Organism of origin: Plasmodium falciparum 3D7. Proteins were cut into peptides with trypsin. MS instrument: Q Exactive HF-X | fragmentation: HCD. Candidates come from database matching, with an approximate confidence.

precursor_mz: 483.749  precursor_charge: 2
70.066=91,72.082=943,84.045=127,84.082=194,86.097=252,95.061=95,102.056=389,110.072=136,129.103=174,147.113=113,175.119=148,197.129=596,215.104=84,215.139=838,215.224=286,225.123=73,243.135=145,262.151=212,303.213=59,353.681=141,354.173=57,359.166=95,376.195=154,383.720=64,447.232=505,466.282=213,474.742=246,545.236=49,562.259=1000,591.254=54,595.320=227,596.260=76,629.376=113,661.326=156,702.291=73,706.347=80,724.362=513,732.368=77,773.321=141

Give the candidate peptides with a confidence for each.
#1 EIEEYRK, near certain

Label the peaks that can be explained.
y1 at 147.113 | y2 at 303.213 | y3 at 466.282 | y4 at 595.320 | y5 at 724.362 | b2 at 243.135 | y1-H2O at 129.103 | y5-H2O at 706.347 | y5-H2O++ at 353.681 | b2-H2O at 225.123 | a1 at 102.056 | a2 at 215.139 | precursor-H2O++ at 474.742 | imm. E-H2O at 84.045 | imm. K-NH3 at 84.082 | imm. L/I at 86.097

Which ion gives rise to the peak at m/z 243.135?
m/z 243.135 is due to b2, that is, the first 2 residues (EI), charge 1+.

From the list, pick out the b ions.
b2.